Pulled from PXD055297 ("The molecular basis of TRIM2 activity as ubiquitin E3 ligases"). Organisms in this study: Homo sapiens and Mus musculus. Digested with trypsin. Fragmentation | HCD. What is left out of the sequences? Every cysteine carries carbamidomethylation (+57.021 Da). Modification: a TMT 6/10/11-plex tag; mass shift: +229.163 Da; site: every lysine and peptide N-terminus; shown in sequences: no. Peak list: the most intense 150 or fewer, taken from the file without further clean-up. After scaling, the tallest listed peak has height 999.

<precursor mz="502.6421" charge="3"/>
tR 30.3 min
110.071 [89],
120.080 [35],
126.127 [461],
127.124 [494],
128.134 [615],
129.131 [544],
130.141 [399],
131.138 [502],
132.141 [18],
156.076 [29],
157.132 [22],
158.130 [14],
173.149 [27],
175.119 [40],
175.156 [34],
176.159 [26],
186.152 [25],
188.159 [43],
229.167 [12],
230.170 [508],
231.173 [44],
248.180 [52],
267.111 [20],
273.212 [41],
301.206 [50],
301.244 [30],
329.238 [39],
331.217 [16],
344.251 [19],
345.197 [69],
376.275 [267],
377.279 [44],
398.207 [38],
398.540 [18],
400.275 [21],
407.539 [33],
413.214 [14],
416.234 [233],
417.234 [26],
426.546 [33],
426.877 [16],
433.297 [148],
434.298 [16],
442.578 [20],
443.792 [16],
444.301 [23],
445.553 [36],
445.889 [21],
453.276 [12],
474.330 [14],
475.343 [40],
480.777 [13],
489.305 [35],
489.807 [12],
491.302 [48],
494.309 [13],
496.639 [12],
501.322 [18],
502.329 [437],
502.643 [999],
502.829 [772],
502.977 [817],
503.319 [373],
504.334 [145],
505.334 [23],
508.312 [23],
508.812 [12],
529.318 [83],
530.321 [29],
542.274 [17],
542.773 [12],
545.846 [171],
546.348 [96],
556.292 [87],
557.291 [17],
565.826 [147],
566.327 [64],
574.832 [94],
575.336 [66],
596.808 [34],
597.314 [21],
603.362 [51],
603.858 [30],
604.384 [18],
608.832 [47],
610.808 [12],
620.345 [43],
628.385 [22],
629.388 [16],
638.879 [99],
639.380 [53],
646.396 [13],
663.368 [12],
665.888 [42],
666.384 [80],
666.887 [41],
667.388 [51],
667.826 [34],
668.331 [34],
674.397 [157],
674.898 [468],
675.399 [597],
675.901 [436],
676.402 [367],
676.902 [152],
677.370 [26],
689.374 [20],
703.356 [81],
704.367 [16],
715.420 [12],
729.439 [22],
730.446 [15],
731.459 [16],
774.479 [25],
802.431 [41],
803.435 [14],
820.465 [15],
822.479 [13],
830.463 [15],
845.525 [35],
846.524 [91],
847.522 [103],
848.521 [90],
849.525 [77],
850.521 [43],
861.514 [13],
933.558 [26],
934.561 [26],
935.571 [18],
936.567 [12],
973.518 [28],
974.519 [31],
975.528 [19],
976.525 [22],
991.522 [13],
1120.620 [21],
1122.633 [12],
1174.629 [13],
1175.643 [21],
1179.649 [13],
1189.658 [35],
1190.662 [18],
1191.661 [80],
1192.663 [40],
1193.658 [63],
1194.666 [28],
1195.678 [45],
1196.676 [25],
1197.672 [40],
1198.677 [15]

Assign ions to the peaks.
{"376.275": "y1", "491.302": "y2", "620.345": "y3", "489.305": "y4 2+", "545.846": "y5 2+", "603.362": "y6 2+", "301.206": "b1", "416.234": "b2", "529.318": "b3", "443.792": "b4 2+", "508.312": "b5 2+", "565.826": "b6 2+", "273.212": "a1", "496.639": "precursor-H2O 3+", "502.643": "precursor 3+", "715.420": "internal DIKE", "230.170": "intact tag", "126.127": "tag reporter", "127.124": "tag reporter", "128.134": "tag reporter", "129.131": "tag reporter", "130.141": "tag reporter", "131.138": "tag reporter", "132.141": "tag reporter M+1", "231.173": "intact tag M+1", "377.279": "y1 M+1", "417.234": "b2 M+1", "489.807": "y4 2+ M+1", "502.977": "precursor 3+ M+1", "508.812": "b5 2+ M+1", "530.321": "b3 M+1", "546.348": "y5 2+ M+1", "566.327": "b6 2+ M+1", "603.858": "y6 2+ M+1"}

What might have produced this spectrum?
ADIKEDK - secure

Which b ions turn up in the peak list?
b1, b2, b3, b4, b5 and b6.

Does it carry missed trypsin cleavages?
Missed cleavage count: 1; located after K4.

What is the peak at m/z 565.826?
m/z 565.826 is assigned as b6 2+, that is, the first 6 residues (ADIKED), charge 2+.